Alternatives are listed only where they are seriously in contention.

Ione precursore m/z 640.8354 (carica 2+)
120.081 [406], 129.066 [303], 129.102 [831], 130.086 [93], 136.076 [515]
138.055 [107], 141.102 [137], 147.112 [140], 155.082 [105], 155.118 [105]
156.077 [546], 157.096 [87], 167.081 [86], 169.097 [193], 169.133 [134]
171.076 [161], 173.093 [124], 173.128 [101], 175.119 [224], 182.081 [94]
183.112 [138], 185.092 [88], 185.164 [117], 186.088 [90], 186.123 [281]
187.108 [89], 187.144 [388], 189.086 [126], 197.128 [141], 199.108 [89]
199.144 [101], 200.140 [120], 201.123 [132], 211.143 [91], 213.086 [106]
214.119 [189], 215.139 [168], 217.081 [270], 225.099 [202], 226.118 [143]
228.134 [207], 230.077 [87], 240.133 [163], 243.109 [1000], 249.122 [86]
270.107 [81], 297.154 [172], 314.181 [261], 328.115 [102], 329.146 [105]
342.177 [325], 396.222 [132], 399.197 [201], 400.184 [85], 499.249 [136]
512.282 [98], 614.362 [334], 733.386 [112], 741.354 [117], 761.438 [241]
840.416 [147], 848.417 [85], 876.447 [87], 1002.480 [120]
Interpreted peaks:
156.08: y(1)+ +H
399.20: y(4)+ +GVS
512.28: y(5)+ +L
741.35: y(7)+ +ND
840.42: y(8)+ +V
129.07: b(2)+ +GA
243.11: b(3)+ +N
342.18: b(4)+ +V
225.10: b(3)-H2O+
314.18: a(4)+
329.15: VND internal
400.18: NDLG internal
Sequence: GANVVVNDLGVSH
Confidence in the match: very strong, 99%
Could also be: none in contention
Calculated mass: 1279.6521 Da
Explained intensity: 28%
Bonds covered: 8 of 12
Cleavage: one end was not made by the enzyme
Order not shown by the fragments: G1-A2, N7-D8, G10-S12

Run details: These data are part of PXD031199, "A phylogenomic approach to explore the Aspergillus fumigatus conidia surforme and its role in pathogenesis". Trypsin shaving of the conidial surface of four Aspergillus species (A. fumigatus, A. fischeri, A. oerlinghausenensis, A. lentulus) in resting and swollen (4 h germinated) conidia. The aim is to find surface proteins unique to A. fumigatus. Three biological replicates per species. Recorded for this sample: material: conidial surface peptides (trypsin shaving); medium: potato dextrose agar. Peptides were produced with trypsin as the protease. MS/MS acquired on Q Exactive HF.